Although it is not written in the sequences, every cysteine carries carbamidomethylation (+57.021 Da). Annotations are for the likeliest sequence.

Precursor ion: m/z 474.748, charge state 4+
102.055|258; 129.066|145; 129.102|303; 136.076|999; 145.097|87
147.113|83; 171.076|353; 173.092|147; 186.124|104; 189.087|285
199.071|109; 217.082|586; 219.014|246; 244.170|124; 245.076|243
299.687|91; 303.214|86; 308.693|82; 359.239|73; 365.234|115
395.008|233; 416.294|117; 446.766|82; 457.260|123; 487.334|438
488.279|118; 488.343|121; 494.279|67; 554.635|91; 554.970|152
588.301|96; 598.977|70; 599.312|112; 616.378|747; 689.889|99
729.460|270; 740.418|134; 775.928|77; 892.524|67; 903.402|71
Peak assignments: 147.11 -> y1 | 303.21 -> y2 | 416.29 -> y3 | 487.33 -> y4 | 244.17 -> y4^2 | 616.38 -> y5 | 308.69 -> y5^2 | 729.46 -> y6 | 365.23 -> y6^2 | 892.52 -> y7 | 446.77 -> y7^2 | 689.89 -> y12^2 | 740.42 -> y13^2 | 775.93 -> y14^2 | 598.98 -> y16^3 | 217.08 -> b2 | 129.10 -> y1-H2O | 299.69 -> y5-H2O^2 | 199.07 -> b2-H2O | 189.09 -> a2 | 145.10 -> int. AT-CO | 173.09 -> int. AT | 186.12 -> int. GK | 245.08 -> int. DE | 102.06 -> immonium E | 136.08 -> immonium Y | 599.31 -> y16^3 iso1
Candidate: TDEATGKTEAYLEAIRK, probability 99%
Elemental formula: C81H134N22O30 | Calculated mass: 1894.9636 Da | Intensity explained: 76% | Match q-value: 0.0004 | Protein match: Secretogranin-3 (Scg3, P47867) | Residues: 401-417 | Organism: Mus musculus

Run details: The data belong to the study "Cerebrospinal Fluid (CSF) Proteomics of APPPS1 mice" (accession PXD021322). Source species: Mus musculus. Conditions of this sample: material: cerebrospinal fluid; time: adult. The peptides come from proteins digested with trypsin. Acquisition: HCD on Q Exactive.